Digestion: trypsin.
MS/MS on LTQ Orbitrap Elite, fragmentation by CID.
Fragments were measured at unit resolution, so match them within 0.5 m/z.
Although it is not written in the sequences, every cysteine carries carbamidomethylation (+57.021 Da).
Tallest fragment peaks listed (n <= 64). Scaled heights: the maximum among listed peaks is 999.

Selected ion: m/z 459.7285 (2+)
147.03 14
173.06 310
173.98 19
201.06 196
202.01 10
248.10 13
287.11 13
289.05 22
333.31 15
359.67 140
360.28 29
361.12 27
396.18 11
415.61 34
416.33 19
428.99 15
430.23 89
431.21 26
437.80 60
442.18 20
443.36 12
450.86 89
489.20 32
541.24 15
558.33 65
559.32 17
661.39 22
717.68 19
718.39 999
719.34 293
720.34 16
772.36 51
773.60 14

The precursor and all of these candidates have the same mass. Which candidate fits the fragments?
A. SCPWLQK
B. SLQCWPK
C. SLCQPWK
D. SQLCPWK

Answer: C
Compare the matched b and y ions: 4 for A, 8 for B, 11 for C and 6 for D.

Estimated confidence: 99%
Peak assignments:
mz,ion
173.06,a2
201.06,b2
359.67,y5^2
361.12,b3
430.23,y3
431.21,y3 M+1
450.86,precursor-H2O^2
489.20,b4
558.33,y4
559.32,y4 M+1
718.39,y5
719.34,y5 M+1
772.36,b6